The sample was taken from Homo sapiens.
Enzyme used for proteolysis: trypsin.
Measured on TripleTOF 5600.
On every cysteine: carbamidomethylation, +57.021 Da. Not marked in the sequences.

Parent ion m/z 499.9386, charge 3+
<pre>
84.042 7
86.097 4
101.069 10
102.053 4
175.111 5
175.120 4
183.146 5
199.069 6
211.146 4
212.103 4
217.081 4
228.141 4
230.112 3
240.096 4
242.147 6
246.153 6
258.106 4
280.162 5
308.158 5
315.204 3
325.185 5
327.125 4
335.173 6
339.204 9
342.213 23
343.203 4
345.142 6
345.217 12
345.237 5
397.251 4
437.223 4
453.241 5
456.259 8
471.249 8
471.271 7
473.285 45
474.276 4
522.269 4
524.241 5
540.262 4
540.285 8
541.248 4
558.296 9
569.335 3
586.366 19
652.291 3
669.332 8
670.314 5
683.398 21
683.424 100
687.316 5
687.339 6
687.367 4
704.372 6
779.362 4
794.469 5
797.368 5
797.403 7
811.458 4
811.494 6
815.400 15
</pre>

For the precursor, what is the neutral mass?
Subtract 1.00728 from the m/z and multiply the result by 3: 1496.794 Da.

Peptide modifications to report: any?
No reportable modification.

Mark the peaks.
* 86.097 = immonium L/I
* 101.069 = a1
* 175.120 = y1
* 211.146 = PL internal
* 212.103 = b2-18
* 230.112 = b2
* 246.153 = y2
* 315.204 = a3
* 325.185 = b3-18
* 339.204 = QPL internal
* 342.213 = y6^2+
* 343.203 = b3
* 345.142 = QSE internal
* 453.241 = b4-18
* 456.259 = y4-17
* 471.249 = b4
* 473.285 = y4
* 540.285 = b5-18
* 558.296 = b5
* 569.335 = y5-17
* 586.366 = y5
* 669.332 = b6-18
* 670.314 = b6-17
* 683.424 = y6
* 687.339 = b6
* 794.469 = y7-17
* 797.368 = b7-18
* 811.494 = y7
* 815.400 = b7

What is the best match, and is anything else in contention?
QTLQSEQPLQVAR
ID confidence: secure, 99%